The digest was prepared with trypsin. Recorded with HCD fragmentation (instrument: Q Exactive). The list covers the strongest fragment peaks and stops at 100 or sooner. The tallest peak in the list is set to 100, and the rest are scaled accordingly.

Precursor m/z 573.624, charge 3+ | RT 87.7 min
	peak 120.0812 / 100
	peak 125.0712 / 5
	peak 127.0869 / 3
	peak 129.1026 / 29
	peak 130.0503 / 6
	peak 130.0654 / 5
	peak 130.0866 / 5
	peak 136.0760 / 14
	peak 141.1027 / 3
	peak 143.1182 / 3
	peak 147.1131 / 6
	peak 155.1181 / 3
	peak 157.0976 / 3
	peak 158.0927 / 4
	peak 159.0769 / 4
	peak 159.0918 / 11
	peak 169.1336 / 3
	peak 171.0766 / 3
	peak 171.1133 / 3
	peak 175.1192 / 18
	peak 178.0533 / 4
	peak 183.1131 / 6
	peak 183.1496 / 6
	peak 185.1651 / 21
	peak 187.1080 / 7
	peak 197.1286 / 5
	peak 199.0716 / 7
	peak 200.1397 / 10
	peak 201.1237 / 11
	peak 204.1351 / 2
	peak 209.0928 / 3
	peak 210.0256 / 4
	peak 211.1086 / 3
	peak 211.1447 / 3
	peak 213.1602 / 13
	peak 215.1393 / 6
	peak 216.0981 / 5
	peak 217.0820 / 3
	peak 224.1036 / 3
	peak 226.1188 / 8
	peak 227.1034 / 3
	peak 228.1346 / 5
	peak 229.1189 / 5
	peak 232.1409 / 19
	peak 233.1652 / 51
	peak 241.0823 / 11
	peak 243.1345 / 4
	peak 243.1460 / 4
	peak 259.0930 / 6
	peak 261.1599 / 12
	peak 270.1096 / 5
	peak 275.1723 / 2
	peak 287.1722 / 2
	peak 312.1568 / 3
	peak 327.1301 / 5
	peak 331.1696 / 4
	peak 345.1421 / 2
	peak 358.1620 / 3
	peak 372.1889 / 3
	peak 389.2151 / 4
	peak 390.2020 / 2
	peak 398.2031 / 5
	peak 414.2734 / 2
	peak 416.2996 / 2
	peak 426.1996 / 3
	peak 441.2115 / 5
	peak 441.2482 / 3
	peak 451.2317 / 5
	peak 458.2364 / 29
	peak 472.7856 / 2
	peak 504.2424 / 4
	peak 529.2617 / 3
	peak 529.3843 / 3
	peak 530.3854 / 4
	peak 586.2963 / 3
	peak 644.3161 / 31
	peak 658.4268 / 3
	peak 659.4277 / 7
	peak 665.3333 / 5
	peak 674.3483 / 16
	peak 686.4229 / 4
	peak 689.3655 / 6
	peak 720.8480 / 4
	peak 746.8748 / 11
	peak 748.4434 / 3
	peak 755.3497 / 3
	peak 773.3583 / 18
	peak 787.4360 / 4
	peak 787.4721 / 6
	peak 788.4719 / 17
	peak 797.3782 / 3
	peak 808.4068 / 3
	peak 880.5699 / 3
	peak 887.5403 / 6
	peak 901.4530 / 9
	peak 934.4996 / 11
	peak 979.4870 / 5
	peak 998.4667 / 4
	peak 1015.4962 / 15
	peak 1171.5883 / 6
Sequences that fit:
1. FLESAGVNKEWPEGR	99%
Chemical formula: C77H115N21O24
Theoretical neutral mass: 1717.8424 Da
Explained intensity: 55%
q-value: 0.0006
Observed mass: 1717.850 Da
Residues whose order the peaks leave open: F1-L2, S4-A5, G6-V7, P12-E13
Matched peaks: 120.0812 immonium F, 233.1652 a2, 644.3161 y5, 129.1026 internal GV-CO, 458.2364 y4, 232.1409 y2, 175.1192 y1, 773.3583 y6, 1015.4962 y8, 261.1599 b2, 159.0918 immonium W, 901.4530 y7, 199.0716 internal ES-H2O, 215.1393 internal LE-CO, 1171.5883 y10, 216.0981 internal SAG, 665.3333 y12++, 228.1346 internal AGV, 441.2115 y4-NH3, 451.2317 y7++, 159.0769 internal SA, 998.4667 y8-NH3, 243.1345 internal LE, 720.8480 y13-H2O++, 243.1460 internal NK, 158.0927 y1-NH3, 755.3497 y6-H2O, 586.2963 y10++, 157.0976 internal GV, 217.0820 internal ES, 227.1034 internal PE, 209.0928 internal PE-H2O, 372.1889 b3-H2O, 345.1421 internal ESAG, 390.2020 b3